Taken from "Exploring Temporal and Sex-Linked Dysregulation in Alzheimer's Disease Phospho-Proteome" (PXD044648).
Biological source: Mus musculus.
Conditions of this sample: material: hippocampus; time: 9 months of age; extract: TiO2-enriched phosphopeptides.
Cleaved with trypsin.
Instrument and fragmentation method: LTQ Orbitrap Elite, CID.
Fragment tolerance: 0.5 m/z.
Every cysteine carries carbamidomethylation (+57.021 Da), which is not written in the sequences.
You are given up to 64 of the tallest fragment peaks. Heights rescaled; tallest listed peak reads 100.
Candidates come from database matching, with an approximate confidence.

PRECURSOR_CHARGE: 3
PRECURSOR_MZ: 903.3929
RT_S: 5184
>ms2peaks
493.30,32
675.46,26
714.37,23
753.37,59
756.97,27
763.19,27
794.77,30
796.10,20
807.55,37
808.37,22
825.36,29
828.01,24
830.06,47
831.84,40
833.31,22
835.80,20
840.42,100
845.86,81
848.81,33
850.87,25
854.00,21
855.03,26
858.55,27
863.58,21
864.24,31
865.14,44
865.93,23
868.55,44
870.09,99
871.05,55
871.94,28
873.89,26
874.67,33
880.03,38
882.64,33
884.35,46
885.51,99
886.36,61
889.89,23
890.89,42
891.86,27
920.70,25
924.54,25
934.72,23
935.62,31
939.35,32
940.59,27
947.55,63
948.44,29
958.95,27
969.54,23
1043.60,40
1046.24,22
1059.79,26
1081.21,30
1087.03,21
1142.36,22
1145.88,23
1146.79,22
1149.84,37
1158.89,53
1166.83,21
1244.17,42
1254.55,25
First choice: [Gln->pyro-Glu]-QPPSPQGS[Phospho]PEDDTLEQVSFLDSSGK 55% or [Gln->pyro-Glu]-QPPS[Phospho]PQGSPEDDTLEQVSFLDSSGK 30%
Positional isomers that this scan does not fully resolve.
Protein's organism: Mus musculus
Neutral mass: 2707.157 Da
Peak assignments for the first candidate: 493.30: y5; 753.37: y7; 756.97: b14^2; 840.42: y8; 885.51: y16^2 or b16^2; 939.35: b9; 969.54: b18-18^2; 1046.24: y19^2; 1158.89: y21^2; 1244.17: b23-18^2